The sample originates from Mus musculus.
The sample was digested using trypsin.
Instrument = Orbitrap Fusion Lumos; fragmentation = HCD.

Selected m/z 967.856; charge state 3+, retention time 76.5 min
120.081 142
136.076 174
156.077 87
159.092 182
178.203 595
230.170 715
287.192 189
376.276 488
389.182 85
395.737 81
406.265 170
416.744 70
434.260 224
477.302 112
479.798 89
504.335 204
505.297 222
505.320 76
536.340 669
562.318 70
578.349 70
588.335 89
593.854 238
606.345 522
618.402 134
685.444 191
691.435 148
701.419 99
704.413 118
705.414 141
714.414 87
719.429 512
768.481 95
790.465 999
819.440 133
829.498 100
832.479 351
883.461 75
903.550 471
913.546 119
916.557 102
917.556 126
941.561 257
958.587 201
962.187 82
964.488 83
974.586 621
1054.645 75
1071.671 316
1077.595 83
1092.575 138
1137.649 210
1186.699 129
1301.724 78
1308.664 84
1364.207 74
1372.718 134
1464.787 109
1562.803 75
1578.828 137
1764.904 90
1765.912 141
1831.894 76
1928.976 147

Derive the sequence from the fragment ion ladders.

The precursor at m/z 967.856 with charge 3+ has a neutral mass of 2900.546 Da.

From a start of water plus a proton (19.018), the y ions read from the C-terminal end:
y1 376.276: +357.258 = K(+229.16)
y2 505.320: +129.044 = E
y3 618.402: +113.082 = L/I
y 958.587: +340.185 = a gap of unknown composition
y 1071.671: +113.084 = L/I
y 1186.699: +115.028 = D
y 1301.724: +115.025 = D
y 1464.787: +163.063 = Y
y 1578.828: +114.041 = N
y 1764.904: +186.076 = W
Mass difference, last y ion to MH+: 1136.65 = a gap of unknown composition

Reading from the N-terminal end, the b series starts at a proton (1.007):
b1 287.192: +286.185 = G with the terminal +229.16
b2 434.260: +147.068 = F
b3 505.297: +71.037 = A
b4 606.345: +101.048 = T
b5 719.429: +113.084 = L/I
b6 790.465: +71.036 = A
b7 903.550: +113.085 = L/I
b8 974.586: +71.036 = A
b9 1137.649: +163.063 = Y

Partial sequence: (tmt)-GFATLALAYWNYDDL<340.185>LEK(tmt). L stands for leucine or isoleucine, which have the same mass.

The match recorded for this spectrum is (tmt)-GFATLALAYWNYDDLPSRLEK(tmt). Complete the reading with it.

340.185 = PSR (calculated 340.186)
The peptide's calculated mass is 2900.548 Da.

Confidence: 0.99
Fragment annotation: 376.276: y(1) +K(tmt) | 505.320: y(2) +E | 618.402: y(3) +L | 958.587: y(6) +PSR | 479.798: y(6)²⁺ | 1071.671: y(7) +L | 536.340: y(7)²⁺ | 1186.699: y(8) +D | 593.854: y(8)²⁺ | 1301.724: y(9) +D | 1464.787: y(10) +Y | 1578.828: y(11) +N | 1764.904: y(12) +W | 964.488: y(13)²⁺ +Y | 287.192: b(1) +(tmt)-G | 434.260: b(2) +F | 505.297: b(3) +A | 606.345: b(4) +T | 719.429: b(5) +L | 790.465: b(6) +A | 903.550: b(7) +L | 974.586: b(8) +A | 1137.649: b(9) +Y | 941.561: y(6)-NH3 | 1054.645: y(7)-NH3 | 588.335: b(4)-H2O | 701.419: b(5)-H2O | 406.265: a(2) | 477.302: a(3) | 578.349: a(4) | 691.435: a(5) | 962.187: precursor-NH3³⁺ | 120.081: imm F | 136.076: imm Y | 159.092: imm W | 230.170: intact tag | 1765.912: y(12) iso1
Looks chimeric with: (tmt)-LTLQM(ox)PYQLFIGGEFVDAEGAK(tmt), charge 3, m/z 967.85; its peaks: 504.335: y(3) | 685.444: b(4) | 704.413: y(5) | 819.440: y(6) | 832.479: b(5) | 1308.664: y(11)